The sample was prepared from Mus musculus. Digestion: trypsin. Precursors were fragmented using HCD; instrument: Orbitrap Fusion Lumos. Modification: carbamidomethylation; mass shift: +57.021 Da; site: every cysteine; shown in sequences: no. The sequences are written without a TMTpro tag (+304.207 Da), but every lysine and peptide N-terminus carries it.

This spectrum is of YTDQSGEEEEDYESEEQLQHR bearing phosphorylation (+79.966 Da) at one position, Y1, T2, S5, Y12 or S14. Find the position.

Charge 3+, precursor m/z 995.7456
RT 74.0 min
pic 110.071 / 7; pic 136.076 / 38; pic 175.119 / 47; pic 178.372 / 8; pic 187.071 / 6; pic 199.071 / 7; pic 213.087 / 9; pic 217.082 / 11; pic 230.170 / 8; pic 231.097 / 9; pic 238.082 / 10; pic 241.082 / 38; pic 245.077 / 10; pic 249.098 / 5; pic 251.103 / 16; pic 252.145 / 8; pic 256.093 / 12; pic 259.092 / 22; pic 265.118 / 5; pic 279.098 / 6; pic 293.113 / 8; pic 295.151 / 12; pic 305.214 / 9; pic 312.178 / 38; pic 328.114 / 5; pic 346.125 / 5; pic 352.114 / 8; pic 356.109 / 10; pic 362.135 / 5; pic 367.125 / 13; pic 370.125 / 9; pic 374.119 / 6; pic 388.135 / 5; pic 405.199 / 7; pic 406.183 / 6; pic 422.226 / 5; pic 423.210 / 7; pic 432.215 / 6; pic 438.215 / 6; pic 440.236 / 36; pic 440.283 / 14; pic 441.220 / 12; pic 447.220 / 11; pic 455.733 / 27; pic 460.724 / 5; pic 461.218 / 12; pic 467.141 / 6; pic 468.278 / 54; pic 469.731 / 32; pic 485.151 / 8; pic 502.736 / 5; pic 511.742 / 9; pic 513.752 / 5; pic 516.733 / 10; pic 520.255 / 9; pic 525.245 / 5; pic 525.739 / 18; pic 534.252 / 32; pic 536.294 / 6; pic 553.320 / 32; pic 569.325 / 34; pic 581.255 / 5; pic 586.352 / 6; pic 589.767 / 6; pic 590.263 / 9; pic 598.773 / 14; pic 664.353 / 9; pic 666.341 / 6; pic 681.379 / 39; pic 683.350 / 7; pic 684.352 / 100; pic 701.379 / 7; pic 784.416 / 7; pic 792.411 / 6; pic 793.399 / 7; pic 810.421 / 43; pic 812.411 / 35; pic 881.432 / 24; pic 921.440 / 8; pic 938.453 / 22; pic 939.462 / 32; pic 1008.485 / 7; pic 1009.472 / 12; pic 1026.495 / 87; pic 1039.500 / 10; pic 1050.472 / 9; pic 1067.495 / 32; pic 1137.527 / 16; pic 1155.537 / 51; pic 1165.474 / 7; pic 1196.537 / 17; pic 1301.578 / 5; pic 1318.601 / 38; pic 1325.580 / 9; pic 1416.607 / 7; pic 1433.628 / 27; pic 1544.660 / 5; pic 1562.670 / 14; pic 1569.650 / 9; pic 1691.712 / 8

b2+ at 569.325, b3+ at 684.352 and b4+ at 812.411 can be matched with the modification on S5, but not with it on T2. S5 fits b1+ at 468.278, b3+ at 684.352 and b4+ at 812.411; the alternative, Y1, fails to. Evidence: y10+ at 1318.601, y11+ at 1433.628 and y12+ at 1562.670. Fits S5. Does not fit Y12. The modified residue is S5: YTDQS[Phospho]GEEEEDYESEEQLQHR.

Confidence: secure, 99%
Explained peaks: 175.119 [y1+]; 312.178 [y2+]; 440.236 [y3+]; 553.320 [y4+]; 681.379 [y5+]; 810.421 [y6+]; 939.462 [y7+]; 1026.495 [y8+]; 513.752 [y8++]; 1155.537 [y9+]; 1318.601 [y10+]; 1433.628 [y11+]; 1562.670 [y12+]; 1691.712 [y13+]; 468.278 [b1+]; 569.325 [b2+]; 684.352 [b3+]; 812.411 [b4+]; 1165.474 [b7+]; 295.151 [y2-NH3+]; 422.226 [y3-H2O+]; 423.210 [y3-NH3+]; 536.294 [y4-NH3+]; 664.353 [y5-NH3+]; 792.411 [y6-H2O+]; 793.399 [y6-NH3+]; 1008.485 [y8-H2O+]; 1009.472 [y8-NH3+]; 1137.527 [y9-H2O+]; 1301.578 [y10-NH3+]; 1416.607 [y11-NH3+]; 1544.660 [y12-H2O+]; 666.341 [b3-H2O+]; 881.432 [b5-H3PO4+]; 938.453 [b6-H3PO4+]; 1067.495 [b7-H3PO4+]; 1196.537 [b8-H3PO4+]; 1325.580 [b9-H3PO4+]; 1569.650 [b11-H3PO4+]; 440.283 [a1+]; 784.416 [a4+]; 187.071 [internal GE]; 199.071 [internal TD-H2O]; 217.082 [internal TD]; 231.097 [internal EE-CO]; 241.082 [internal EE-H2O]; 245.077 [internal ED]; 251.103 [internal DY-CO]; 259.092 [internal EE]; 265.118 [internal YE-CO]; 279.098 [internal DY]; 293.113 [internal YE]; 328.114 [internal ESE-H2O]; 346.125 [internal ESE]; 356.109 [internal EED-H2O]; 370.125 [internal EEE-H2O]; 374.119 [internal EED]; 388.135 [internal EEE]; 110.071 [imm. H]; 136.076 [imm. Y]; 305.214 [whole tag]